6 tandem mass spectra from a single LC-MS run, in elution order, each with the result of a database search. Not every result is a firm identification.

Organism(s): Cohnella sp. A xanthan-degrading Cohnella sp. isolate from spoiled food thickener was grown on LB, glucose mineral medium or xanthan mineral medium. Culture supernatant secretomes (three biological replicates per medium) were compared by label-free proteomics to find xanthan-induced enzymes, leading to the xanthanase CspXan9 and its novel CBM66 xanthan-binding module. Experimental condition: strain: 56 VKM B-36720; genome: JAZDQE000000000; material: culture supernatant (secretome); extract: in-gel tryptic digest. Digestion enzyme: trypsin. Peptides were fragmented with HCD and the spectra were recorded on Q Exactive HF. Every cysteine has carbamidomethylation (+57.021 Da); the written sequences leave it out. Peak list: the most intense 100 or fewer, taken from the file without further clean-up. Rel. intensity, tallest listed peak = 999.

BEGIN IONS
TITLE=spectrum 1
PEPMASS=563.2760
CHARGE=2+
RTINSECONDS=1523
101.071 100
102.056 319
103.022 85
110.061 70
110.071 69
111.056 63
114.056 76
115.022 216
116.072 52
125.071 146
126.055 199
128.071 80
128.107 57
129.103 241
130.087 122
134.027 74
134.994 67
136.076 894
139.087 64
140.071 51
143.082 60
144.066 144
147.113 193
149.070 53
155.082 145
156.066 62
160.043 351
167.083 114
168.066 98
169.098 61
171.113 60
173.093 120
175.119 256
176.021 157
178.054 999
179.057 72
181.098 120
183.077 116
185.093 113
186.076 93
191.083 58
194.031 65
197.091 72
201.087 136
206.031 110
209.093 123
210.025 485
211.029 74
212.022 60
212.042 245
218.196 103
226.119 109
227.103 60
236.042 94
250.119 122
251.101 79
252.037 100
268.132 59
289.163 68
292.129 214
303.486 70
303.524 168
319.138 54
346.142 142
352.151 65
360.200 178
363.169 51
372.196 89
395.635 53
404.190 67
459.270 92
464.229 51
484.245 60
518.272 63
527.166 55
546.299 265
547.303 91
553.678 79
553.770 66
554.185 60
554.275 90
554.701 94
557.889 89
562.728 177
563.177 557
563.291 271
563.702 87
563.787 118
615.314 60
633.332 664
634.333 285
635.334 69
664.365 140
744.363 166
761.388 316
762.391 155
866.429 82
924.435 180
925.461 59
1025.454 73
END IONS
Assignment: EAYQSSVANR with an M+1 precursor [near certain, 99%]
Mods: none
Elemental formula: C46H73N15O18
Observed mass: 1124.537 Da (M+1 peak)
Interpreted peaks:
* 101.071 = Q immonium
* 102.056 = a1
* 136.076 = Y immonium
* 173.093 = a2
* 175.119 = y1
* 183.077 = b2-H2O
* 201.087 = b2
* 289.163 = y2
* 346.142 = b3-H2O
* 360.200 = y3
* 363.169 = internal AYQ
* 372.196 = y7-H2O++
* 459.270 = y4
* 546.299 = y5
* 547.303 = y5 isotope
* 553.770 = prec-H2O++
* 554.275 = prec-H2O++ isotope
* 633.332 = y6
* 634.333 = y6 isotope
* 635.334 = y6 2nd isotope
* 744.363 = y7-NH3
* 761.388 = y7
* 762.391 = y7 isotope

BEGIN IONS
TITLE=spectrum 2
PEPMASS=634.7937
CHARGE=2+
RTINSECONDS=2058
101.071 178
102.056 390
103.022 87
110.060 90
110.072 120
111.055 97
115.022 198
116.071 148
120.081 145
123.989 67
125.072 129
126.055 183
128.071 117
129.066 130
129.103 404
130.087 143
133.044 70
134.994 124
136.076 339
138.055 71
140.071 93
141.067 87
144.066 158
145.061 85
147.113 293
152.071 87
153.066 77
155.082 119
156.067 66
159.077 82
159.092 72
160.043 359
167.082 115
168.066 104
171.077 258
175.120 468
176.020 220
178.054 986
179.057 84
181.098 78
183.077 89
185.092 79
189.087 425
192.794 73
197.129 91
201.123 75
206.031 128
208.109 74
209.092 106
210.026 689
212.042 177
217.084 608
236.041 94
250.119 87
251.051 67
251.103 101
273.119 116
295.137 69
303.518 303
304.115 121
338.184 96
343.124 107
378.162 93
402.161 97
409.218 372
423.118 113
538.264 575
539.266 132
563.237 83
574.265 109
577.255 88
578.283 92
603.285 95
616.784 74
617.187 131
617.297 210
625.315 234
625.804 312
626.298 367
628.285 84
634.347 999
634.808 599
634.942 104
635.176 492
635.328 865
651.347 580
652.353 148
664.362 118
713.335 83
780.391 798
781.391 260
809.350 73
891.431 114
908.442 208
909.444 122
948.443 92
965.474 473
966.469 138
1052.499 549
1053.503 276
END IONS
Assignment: TDSGQEIEAYR [near certain, 99%]
Mods: none
Elemental formula: C52H81N15O22
Observed mass: 1267.573 Da
Interpreted peaks:
* 101.071 = Q immonium
* 102.056 = E immonium
* 136.076 = Y immonium
* 175.120 = y1
* 189.087 = a2
* 217.084 = b2
* 273.119 = internal SGQ
* 304.115 = b3
* 338.184 = y2
* 343.124 = b4-H2O
* 402.161 = internal SGQE
* 409.218 = y3
* 538.264 = y4
* 539.266 = y4 isotope
* 651.347 = y5
* 652.353 = y5 isotope
* 780.391 = y6
* 781.391 = y6 isotope
* 891.431 = y7-NH3
* 908.442 = y7
* 909.444 = y7 isotope
* 948.443 = y8-NH3
* 965.474 = y8
* 1052.499 = y9
* 1053.503 = y9 isotope

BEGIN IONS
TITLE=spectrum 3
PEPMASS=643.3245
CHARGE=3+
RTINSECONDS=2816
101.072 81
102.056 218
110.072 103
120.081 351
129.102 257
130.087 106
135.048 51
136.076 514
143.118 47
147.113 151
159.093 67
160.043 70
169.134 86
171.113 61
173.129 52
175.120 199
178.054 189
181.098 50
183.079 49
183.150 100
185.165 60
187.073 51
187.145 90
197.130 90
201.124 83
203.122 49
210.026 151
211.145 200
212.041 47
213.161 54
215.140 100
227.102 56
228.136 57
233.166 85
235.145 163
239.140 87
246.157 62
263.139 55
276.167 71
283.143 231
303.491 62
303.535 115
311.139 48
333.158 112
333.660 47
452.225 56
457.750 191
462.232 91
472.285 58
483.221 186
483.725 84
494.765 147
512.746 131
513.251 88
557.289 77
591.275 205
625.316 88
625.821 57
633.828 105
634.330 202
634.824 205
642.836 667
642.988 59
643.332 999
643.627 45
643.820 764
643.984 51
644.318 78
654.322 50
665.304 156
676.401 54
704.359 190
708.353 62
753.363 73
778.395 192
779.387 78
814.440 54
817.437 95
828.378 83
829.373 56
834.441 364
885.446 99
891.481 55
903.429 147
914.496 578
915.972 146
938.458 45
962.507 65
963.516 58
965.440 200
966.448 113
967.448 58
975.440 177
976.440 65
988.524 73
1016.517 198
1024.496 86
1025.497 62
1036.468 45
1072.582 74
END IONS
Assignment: RFDVM[Oxidation]IIAPCTGNTTSK with an M+1 precursor [likely, 80%]
Observed mass: 1926.952 Da (M+1 peak)
Interpreted peaks:
* 120.081 = F immonium
* 129.102 = y1-H2O
* 130.087 = y1-NH3
* 147.113 = y1
* 159.093 = y3-H2O++
* 333.158 = b5++
* 333.660 = b5++ isotope
* 483.221 = y9++
* 483.725 = y9++ isotope
* 642.988 = prec+++
* 665.304 = b5
* 708.353 = y7
* 778.395 = b6
* 891.481 = b7
* 962.507 = b8
* 963.516 = b8 isotope
* 965.440 = y9
* 966.448 = y9 isotope
* 967.448 = y9 2nd isotope
* 1036.468 = y10

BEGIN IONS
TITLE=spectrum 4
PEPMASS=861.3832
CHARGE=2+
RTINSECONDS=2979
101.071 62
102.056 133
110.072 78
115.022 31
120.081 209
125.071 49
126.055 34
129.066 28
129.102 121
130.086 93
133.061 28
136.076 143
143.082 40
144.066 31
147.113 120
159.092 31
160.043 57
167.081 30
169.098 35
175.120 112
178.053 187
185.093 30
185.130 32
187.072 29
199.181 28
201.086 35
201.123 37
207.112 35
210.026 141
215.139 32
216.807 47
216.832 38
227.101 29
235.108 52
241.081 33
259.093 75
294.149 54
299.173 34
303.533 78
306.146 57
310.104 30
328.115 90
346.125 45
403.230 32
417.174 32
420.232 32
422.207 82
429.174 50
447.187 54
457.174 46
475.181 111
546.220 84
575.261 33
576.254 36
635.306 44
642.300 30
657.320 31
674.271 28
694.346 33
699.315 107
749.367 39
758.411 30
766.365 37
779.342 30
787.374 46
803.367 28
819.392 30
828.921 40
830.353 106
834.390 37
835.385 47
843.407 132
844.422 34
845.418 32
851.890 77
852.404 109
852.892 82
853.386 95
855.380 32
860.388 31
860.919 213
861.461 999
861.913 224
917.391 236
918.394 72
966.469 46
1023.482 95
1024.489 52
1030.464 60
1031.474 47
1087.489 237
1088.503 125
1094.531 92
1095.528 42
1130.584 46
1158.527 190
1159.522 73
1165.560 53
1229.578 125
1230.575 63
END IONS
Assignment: ED[Methyl]SFAAGLSMGGYGAM[Oxidation]K [toss-up, 50%] / E[Methyl]DSFAAGLSMGGYGAM[Oxidation]K [long shot, 35%]
The peaks do not settle the modification site.
Observed mass: 1720.752 Da
Interpreted peaks (top candidate):
* 102.056 = a1
* 120.081 = F immonium
* 129.102 = y1-H2O
* 130.086 = y1-NH3
* 136.076 = Y immonium
* 147.113 = y1
* 241.081 = b2-H2O
* 259.093 = b2
* 294.149 = y2
* 306.146 = internal SFA
* 328.115 = b3-H2O
* 346.125 = b3
* 422.207 = y4
* 475.181 = b4-H2O
* 546.220 = b5-H2O
* 642.300 = y6
* 674.271 = b7-H2O
* 699.315 = y7
* 787.374 = b8-H2O
* 830.353 = y8
* 853.386 = y9-CH4SO
* 917.391 = y9
* 918.394 = y9 isotope
* 966.469 = y10-CH4SO
* 1030.464 = y10
* 1031.474 = y10 isotope
* 1087.489 = y11
* 1094.531 = y12-CH4SO
* 1095.528 = y12-CH4SO isotope
* 1158.527 = y12
* 1159.522 = y12 isotope
* 1229.578 = y13
* 1230.575 = y13 isotope

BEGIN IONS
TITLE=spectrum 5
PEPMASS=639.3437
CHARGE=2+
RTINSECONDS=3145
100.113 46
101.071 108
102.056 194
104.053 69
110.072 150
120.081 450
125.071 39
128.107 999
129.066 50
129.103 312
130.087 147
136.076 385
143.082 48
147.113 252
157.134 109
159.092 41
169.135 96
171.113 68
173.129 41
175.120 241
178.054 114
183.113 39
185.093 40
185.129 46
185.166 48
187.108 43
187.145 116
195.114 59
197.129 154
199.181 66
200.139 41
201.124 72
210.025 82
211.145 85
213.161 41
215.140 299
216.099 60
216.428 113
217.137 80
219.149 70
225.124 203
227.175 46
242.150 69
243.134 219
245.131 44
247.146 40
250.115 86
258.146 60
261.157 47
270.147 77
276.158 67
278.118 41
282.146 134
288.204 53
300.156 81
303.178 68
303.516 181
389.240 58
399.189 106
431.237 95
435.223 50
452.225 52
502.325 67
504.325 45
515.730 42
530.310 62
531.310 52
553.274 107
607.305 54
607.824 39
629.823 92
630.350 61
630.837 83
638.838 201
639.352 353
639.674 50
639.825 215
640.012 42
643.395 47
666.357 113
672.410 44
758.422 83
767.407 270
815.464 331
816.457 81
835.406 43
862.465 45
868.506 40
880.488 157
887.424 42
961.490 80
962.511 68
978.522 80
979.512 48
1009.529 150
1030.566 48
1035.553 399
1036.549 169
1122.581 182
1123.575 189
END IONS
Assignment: [Acetyl]-ISGYGQQLLEK [likely, 80%]
Observed mass: 1276.673 Da
Interpreted peaks:
* 101.071 = Q immonium
* 102.056 = E immonium
* 128.107 = a1
* 129.103 = y1-H2O
* 130.087 = y1-NH3
* 136.076 = Y immonium
* 147.113 = y1
* 215.140 = a2
* 225.124 = b2-H2O
* 243.134 = b2
* 258.146 = y2-H2O
* 276.158 = y2
* 282.146 = b3-H2O
* 300.156 = b3
* 389.240 = y3
* 502.325 = y4
* 815.464 = y7
* 978.522 = y8
* 1035.553 = y9
* 1036.549 = y9 isotope
* 1122.581 = y10
* 1123.575 = y10 isotope

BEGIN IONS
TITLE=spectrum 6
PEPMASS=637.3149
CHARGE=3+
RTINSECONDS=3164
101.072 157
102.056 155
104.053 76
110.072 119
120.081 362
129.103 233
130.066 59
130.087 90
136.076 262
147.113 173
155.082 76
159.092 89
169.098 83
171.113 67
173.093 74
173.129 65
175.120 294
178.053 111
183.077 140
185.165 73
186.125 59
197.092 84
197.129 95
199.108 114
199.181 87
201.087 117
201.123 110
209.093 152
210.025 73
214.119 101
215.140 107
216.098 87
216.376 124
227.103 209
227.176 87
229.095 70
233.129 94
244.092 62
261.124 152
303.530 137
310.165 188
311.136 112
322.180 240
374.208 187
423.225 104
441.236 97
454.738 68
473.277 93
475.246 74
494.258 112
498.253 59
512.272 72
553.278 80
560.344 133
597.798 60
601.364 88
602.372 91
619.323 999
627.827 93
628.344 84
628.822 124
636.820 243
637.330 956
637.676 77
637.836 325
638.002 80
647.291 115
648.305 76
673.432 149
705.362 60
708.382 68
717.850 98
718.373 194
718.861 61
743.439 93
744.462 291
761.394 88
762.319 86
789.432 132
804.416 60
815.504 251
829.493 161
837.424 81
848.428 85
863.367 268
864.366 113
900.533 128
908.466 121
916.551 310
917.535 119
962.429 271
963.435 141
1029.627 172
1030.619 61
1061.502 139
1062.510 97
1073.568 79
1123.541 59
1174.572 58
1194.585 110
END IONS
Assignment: VNGGFPYLVVTDGDYHR with an M+1 precursor [near certain, 98%]
Mods: none
Elemental formula: C87H125N23O26
Observed mass: 1908.923 Da (M+1 peak)
Interpreted peaks:
* 110.072 = H immonium
* 120.081 = F immonium
* 136.076 = Y immonium
* 175.120 = y1
* 186.125 = a2
* 197.092 = b2-NH3
* 214.119 = b2
* 229.095 = internal NGG
* 311.136 = b4-NH3
* 374.208 = internal PYL
* 473.277 = internal PYLV
* 475.246 = y3
* 647.291 = y5
* 717.850 = y12++
* 762.319 = y6
* 848.428 = b8
* 863.367 = y7
* 864.366 = y7 isotope
* 962.429 = y8
* 963.435 = y8 isotope
* 1061.502 = y9
* 1062.510 = y9 isotope
* 1174.572 = y10